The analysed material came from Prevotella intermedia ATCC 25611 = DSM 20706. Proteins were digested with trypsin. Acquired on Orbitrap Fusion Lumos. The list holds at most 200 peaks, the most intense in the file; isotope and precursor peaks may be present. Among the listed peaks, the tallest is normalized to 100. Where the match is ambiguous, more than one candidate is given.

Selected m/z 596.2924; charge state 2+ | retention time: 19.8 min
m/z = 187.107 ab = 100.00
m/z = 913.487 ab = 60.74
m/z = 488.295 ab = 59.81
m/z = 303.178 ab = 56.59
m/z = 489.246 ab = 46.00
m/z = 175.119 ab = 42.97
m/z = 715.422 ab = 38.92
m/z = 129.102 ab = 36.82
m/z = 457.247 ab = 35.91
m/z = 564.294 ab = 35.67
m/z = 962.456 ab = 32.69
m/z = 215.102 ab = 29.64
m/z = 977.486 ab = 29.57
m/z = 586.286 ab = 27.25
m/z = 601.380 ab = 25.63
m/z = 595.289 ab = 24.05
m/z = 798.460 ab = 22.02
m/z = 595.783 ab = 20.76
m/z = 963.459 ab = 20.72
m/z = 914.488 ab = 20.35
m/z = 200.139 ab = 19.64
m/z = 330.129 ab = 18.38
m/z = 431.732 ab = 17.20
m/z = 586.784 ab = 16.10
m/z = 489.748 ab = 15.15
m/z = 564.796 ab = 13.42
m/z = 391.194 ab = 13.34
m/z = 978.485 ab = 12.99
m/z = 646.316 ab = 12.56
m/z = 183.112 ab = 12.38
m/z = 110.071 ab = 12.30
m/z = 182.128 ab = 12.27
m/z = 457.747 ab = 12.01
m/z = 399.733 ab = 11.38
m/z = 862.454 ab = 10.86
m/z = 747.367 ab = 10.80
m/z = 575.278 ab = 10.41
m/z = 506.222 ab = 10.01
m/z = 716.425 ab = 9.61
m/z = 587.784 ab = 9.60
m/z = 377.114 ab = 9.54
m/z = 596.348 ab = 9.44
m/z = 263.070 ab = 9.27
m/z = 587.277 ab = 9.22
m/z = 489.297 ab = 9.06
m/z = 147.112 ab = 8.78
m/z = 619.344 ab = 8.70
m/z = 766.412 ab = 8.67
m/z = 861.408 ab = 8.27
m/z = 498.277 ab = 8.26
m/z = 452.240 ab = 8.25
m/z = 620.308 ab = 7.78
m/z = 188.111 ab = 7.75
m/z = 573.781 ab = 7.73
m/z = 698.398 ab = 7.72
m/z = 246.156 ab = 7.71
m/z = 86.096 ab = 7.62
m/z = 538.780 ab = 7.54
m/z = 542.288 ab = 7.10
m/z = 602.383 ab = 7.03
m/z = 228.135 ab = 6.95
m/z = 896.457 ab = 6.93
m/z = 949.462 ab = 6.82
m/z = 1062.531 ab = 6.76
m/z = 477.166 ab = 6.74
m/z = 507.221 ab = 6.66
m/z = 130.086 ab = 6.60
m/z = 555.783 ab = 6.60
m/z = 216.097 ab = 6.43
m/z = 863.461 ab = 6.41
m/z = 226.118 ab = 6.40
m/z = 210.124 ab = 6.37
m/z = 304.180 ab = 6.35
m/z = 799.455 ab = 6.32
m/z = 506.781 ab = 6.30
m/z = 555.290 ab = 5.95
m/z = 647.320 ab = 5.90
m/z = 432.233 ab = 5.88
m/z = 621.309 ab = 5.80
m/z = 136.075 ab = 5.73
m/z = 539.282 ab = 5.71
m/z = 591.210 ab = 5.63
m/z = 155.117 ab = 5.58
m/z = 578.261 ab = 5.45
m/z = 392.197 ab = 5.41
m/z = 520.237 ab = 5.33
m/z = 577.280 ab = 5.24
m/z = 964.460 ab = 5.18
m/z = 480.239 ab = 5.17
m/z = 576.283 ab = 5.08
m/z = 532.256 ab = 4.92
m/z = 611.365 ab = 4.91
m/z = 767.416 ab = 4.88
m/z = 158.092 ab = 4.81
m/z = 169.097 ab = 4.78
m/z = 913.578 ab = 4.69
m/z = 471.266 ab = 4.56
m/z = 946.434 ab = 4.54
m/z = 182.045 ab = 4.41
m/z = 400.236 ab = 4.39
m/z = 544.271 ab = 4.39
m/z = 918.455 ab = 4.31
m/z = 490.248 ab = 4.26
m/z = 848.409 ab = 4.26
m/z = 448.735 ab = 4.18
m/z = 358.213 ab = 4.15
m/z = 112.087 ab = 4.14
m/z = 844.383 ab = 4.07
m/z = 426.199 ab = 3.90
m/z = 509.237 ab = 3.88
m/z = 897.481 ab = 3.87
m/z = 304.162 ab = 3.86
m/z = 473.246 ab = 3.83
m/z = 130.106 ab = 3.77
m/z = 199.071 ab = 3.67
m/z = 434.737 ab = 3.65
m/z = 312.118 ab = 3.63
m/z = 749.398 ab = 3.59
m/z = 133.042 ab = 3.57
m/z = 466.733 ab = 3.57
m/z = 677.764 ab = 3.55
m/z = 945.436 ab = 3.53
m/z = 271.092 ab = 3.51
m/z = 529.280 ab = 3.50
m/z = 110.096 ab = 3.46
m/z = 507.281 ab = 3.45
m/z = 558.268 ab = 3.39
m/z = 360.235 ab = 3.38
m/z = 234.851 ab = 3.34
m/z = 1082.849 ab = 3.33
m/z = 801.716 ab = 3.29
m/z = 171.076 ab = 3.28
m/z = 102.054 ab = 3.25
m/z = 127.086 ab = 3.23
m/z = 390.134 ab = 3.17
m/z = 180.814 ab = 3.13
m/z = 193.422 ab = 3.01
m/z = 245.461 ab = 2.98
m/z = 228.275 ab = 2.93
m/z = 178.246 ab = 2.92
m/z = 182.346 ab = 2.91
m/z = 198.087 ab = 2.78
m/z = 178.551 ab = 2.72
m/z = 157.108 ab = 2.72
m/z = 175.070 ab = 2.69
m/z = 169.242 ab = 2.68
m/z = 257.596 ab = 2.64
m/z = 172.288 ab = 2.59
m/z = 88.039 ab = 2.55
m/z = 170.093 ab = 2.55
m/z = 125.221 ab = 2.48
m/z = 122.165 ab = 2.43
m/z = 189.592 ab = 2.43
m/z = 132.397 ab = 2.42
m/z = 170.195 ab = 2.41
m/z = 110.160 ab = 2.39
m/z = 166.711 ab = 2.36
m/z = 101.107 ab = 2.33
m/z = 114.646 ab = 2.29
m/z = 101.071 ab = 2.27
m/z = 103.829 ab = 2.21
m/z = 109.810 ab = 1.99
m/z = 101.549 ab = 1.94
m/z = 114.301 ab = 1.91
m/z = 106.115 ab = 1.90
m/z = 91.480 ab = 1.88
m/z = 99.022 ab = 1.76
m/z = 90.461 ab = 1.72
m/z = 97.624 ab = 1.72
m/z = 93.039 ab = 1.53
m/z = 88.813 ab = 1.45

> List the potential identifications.
DVDM[Oxidation]NIK[Carbamidomethyl]GAR
Assignment confidence: fairly high
Also possible: -

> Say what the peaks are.
187.107 = a2, 913.487 = y8-CH4SO, 488.295 = y4, 303.178 = y3, 489.246 = y8 2+, 175.119 = y1, 715.422 = y6, 457.247 = y8-CH4SO 2+, 564.294 = parent-CH4SO 2+, 215.102 = b2, 977.486 = y8, 601.380 = y5, 798.460 = y7-CH4SO, 914.488 = y8-CH4SO 13C, 200.139 = internal-NI-CO, 330.129 = b3, 431.732 = y7 2+, 489.748 = y8 2+ 13C, 564.796 = parent-CH4SO 2+ 13C, 978.485 = y8 13C, 457.747 = y8-CH4SO 2+ 13C, 399.733 = y7-CH4SO 2+, 862.454 = y7, 716.425 = y6 13C, 377.114 = internal-DM[Oxidation]N, 263.070 = internal-DM[Oxidation], 489.297 = y4 13C, 188.111 = a2 13C, 698.398 = y6-NH3, 246.156 = y2, 86.096 = imm. L/I, 538.780 = y9 2+, 602.383 = y5 13C, 228.135 = internal-NI, 477.166 = b4, 863.461 = y7 13C, 304.180 = y3 13C, 506.781 = y9-CH4SO 2+, 432.233 = y7 2+ 13C, 539.282 = y9 2+ 13C, 591.210 = b5, 480.239 = y8-H2O 2+, 158.092 = y1-NH3, 471.266 = y4-NH3, 946.434 = b8, 400.236 = y7-CH4SO 2+ 13C, 490.248 = y8 2+ 13C2, 358.213 = y6 2+, 112.087 = imm. R-NH3, 509.237 = b9 2+, 312.118 = b3-H2O, 507.281 = y9-CH4SO 2+ 13C, 157.108 = y1-H2O, 88.039 = a1

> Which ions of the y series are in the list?
y1, y2, y3, y4, y5, y6, y7, y8 and y9.

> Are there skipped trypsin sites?
No site was missed.

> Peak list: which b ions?
b2, b3, b4, b5, b8 and b9.